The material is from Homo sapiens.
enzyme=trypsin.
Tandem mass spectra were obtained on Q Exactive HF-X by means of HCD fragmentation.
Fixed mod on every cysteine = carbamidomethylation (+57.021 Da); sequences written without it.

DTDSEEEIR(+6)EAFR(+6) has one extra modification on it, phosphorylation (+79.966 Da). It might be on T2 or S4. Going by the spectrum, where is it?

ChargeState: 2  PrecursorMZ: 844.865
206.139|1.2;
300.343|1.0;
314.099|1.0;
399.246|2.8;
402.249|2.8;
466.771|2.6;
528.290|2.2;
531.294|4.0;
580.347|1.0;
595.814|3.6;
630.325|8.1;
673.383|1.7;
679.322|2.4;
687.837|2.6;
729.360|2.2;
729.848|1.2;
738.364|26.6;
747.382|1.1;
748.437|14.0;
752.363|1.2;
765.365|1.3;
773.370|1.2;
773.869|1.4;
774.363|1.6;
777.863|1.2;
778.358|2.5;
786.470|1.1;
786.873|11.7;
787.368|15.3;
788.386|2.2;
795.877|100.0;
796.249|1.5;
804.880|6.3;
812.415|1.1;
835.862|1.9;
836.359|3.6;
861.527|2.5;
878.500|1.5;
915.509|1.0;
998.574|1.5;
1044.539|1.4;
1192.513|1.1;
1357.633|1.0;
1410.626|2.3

The modified residue is S4: DTDS(ph)EEEIR(+6)EAFR(+6). Putting the modification on S4 matches y10 2+ at 679.322 and y10 at 1357.633; putting it on T2 does not.

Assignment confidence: confident
Identified fragments: b3-H2O (314.099), y3 (399.246), y6 2+ (402.249), y7 2+ (466.771), y4 (528.290), y8 2+ (531.294), y9 2+ (595.814), y10-H3PO4 2+ (630.325), y5-NH3 (673.383), y10 2+ (679.322), y11-H3PO4 2+ (687.837), y12-H3PO4 2+ (738.364), y12-H2O 2+ (778.358), y6-NH3 (786.470), parent-H3PO4 2+ (795.877), parent-H2O 2+ (835.862), parent-NH3 2+ (836.359), y7-NH3 (915.509), y8-NH3 (1044.539), b10-H3PO4 (1192.513), y10 (1357.633), b12-H3PO4 (1410.626)